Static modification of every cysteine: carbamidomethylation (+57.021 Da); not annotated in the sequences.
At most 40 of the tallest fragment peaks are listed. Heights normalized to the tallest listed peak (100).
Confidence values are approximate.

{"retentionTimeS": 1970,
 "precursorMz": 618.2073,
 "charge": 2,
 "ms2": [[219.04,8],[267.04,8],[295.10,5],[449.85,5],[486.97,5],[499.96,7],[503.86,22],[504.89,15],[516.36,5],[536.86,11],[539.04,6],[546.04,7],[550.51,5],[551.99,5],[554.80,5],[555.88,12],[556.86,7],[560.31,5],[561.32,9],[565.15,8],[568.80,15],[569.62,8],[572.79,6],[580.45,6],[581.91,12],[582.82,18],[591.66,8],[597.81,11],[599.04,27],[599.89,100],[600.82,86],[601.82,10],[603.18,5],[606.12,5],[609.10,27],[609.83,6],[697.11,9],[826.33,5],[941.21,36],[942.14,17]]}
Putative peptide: YMDECDSCR (probable, 90%)
Modified residues: only the fixed ones | Chemical formula: C46H70N14O20S3 | Error: -4.2 ppm | Explained intensity: 22% | Backbone bonds with an ion: 3 of 8
Interpreted peaks: 267.04 -> a2 | 295.10 -> b2 | 536.86 -> y8^2+ or y4 | 539.04 -> b4 | 609.10 -> precursor-18^2+ | 697.11 -> y5 | 826.33 -> y6 | 941.21 -> y7 | 942.14 -> y7 isotope

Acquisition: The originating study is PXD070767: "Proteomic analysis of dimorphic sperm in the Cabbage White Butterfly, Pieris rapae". The sample comes from Pieris rapae rapae. Sample conditions: health: wild-caught adult male. Proteins were digested with trypsin. Spectra from Orbitrap Fusion Lumos, fragmentation method CID. Fragment tolerance: 0.5 m/z.